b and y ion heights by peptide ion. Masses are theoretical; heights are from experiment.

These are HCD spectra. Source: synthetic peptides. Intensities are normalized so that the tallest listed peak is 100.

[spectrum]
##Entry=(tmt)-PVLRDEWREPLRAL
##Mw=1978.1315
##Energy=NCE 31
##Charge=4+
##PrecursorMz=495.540
| mz | Relative | Annotation |
| ---: | ---: | ---: |
| 405.755 | 25 | b5^2+ |
| 470.277 | 100 | b6^2+ |
| 470.928 | 50 | b9^3+ |
| 520.804 | 100 | y8^2+ |
| 569.377 | 50 | y5 |

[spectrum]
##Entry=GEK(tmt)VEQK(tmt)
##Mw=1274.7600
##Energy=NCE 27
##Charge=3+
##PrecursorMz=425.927
| mz | Relative | Annotation |
| ---: | ---: | ---: |
| 187.071 | 22 | b2 |
| 252.671 | 3 | y2^2+ |
| 272.668 | 19 | b3^2+ |
| 322.202 | 2 | b4^2+ |
| 376.276 | 71 | y1 |
| 386.724 | 3 | b5^2+ |
| 504.334 | 95 | y2 |
| 544.329 | 100 | b3 |
| 545.355 | 32 | y5^2+ |
| 633.377 | 50 | y3 |
| 643.398 | 19 | b4 |
| 732.445 | 7 | y4 |
| 772.440 | 7 | b5 |

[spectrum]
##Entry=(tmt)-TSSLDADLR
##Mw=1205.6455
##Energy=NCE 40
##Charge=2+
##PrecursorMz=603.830
| mz | Relative | Annotation |
| ---: | ---: | ---: |
| 175.119 | 26 | y1 |
| 288.203 | 100 | y2 |
| 331.218 | 7 | b1 |
| 418.250 | 5 | b2 |
| 474.267 | 9 | y4 |
| 505.282 | 9 | b3 |
| 618.366 | 4 | b4 |
| 733.393 | 16 | b5 |
| 804.430 | 2 | b6 |
| 876.442 | 1 | y8 |
| 919.457 | 12 | b7 |

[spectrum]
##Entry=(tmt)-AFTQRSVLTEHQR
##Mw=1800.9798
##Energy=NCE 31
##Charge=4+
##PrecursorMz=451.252
| mz | Relative | Annotation |
| ---: | ---: | ---: |
| 175.119 | 30 | y1 |
| 220.622 | 57 | y3^2+ |
| 285.143 | 2 | y4^2+ |
| 301.207 | 12 | b1 |
| 303.178 | 55 | y2 |
| 335.667 | 8 | y5^2+ |
| 392.209 | 6 | y6^2+ |
| 417.245 | 12 | b5^2+ |
| 440.236 | 94 | y3 |
| 448.276 | 16 | b2 |
| 460.761 | 31 | b6^2+ |
| 485.259 | 8 | y8^2+ |
| 500.610 | 7 | b11^3+ |
| 510.295 | 100 | b7^2+ |
| 543.297 | 7 | b12^3+ |
| 549.323 | 16 | b3 |
| 566.837 | 72 | b8^2+ |
| 569.279 | 39 | y4 |
| 617.361 | 34 | b9^2+ |
| 627.339 | 5 | y10^2+ |
| 670.327 | 33 | y5 |
| 677.863 | 6 | y11^2+ |
| 681.883 | 58 | b10^2+ |
| 750.412 | 5 | b11^2+ |
| 751.397 | 11 | y12^2+ |
| 783.411 | 7 | y6 |